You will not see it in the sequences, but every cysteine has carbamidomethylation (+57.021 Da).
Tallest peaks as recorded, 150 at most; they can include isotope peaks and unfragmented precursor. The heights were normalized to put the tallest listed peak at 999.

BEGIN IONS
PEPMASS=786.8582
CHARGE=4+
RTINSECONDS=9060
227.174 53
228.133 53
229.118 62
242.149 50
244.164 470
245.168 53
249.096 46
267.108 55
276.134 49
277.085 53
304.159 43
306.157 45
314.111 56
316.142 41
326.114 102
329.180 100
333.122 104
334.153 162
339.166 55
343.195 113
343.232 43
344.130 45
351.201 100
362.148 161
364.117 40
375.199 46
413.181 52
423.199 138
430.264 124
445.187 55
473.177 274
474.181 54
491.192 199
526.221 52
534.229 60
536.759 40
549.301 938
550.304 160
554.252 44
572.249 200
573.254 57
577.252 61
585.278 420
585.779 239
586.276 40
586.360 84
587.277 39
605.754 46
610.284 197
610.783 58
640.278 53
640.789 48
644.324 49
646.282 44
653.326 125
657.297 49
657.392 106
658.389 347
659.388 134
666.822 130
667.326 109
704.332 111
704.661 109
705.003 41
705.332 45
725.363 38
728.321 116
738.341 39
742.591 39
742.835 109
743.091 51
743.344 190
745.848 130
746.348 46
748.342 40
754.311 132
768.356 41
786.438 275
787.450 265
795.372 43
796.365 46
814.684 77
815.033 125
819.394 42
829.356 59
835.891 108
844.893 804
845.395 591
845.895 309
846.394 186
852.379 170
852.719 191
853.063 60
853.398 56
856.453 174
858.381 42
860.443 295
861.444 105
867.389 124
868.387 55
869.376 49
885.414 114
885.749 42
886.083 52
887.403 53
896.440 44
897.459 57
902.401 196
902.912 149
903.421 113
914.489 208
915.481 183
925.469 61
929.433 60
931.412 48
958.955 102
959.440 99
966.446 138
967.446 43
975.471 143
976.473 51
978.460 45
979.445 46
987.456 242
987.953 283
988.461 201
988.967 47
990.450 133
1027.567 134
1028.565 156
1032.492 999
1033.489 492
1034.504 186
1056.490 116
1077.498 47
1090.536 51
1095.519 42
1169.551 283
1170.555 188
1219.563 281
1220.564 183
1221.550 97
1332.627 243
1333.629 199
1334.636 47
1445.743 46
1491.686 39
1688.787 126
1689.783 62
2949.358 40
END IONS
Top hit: (+27.99)-FWEVISDEHGIDPTGTYHGDSDLQLER
Confidence in the match: tentative, 45%
Close rivals: anything else (tentative, 55%)
Annotated peaks: 229.118 -> int EV, 242.149 -> int LQ, 249.096 -> int EH-H2O, 267.108 -> int EH, 304.159 -> y2, 334.153 -> a2, 362.148 -> b2, 423.199 -> int HGID, 473.177 -> b3-H2O, 474.181 -> b3-H2O 13C, 491.192 -> b3, 572.249 -> b4-H2O, 573.254 -> b4-H2O 13C, 577.252 -> b9-H2O(2+), 585.278 -> y10(2+), 585.779 -> y10(2+) 13C, 586.276 -> y10(2+) 13C2, 605.754 -> b10-H2O(2+), 657.297 -> int PTGTYH, 658.389 -> y5, 659.388 -> y5 13C, 666.822 -> y11(2+), 667.326 -> y11(2+) 13C, 704.332 -> y19(3+), 704.661 -> y19(3+) 13C, 743.091 -> y26(4+), 745.848 -> y13(2+), 746.348 -> y13(2+) 13C, 768.356 -> b13-H2O(2+), 796.365 -> y14(2+), 814.684 -> y22(3+), 835.891 -> y15-H2O(2+), 844.893 -> y15(2+), 845.395 -> y15(2+) 13C, 845.895 -> y15(2+) 13C2, 846.394 -> y15(2+) 13C3, 852.379 -> y23(3+), 852.719 -> y23(3+) 13C, 860.443 -> y7, 861.444 -> y7 13C, 867.389 -> b23(3+), 885.414 -> y24(3+), 885.749 -> y24(3+) 13C, 886.083 -> y24(3+) 13C2, 887.403 -> b7-H2O, 902.401 -> y16(2+), 958.955 -> y17(2+), 975.471 -> y8, 976.473 -> y8 13C, 978.460 -> y18-H2O(2+), 979.445 -> b17-H2O(2+), 987.456 -> y18(2+), 987.953 -> y18(2+) 13C, 988.461 -> y18(2+) 13C2, 988.967 -> y18(2+) 13C3, 990.450 -> y26(3+), 1032.492 -> y9, 1033.489 -> y9 13C, 1169.551 -> y10, 1170.555 -> y10 13C, 1221.550 -> y22(2+), 1332.627 -> y11, 1333.629 -> y11 13C, 1334.636 -> y11 13C2, 1688.787 -> y15, 1689.783 -> y15 13C

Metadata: Derived from Mus musculus. Conditions of this sample: treatment: proximity labeling with Lamp1 bait. Proteins were subjected to digestion with trypsin. Tandem mass spectra were obtained on Q Exactive by means of HCD fragmentation.